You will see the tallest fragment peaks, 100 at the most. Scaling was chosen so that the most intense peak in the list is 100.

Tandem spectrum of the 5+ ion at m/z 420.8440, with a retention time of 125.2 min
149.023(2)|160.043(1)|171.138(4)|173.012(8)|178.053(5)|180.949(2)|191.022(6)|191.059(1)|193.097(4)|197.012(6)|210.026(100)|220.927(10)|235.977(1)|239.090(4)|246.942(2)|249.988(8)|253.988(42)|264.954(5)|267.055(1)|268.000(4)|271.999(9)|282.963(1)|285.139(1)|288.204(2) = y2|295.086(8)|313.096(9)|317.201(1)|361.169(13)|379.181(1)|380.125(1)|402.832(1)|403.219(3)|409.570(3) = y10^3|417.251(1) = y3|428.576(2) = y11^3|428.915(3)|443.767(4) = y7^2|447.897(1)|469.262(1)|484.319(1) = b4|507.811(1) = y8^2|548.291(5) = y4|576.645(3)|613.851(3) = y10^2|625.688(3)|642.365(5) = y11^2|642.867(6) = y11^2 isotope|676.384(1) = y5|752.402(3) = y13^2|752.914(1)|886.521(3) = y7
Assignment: ILKELGYGPDKPLKMEIR
Confidence: 90%
Mods: none
Monoisotopic mass: 2099.1813 Da
Explained intensity: 13%
Bonds covered: 10 of 17
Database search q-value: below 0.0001
Measured neutral mass: 2099.184 Da
Order not fixed by the main ion series: I1-E4, G6-Y7, P9-D10, P12-L13, I17-R18

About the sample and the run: Enzymatic digestion was performed using trypsin. Spectra were acquired on Q Exactive.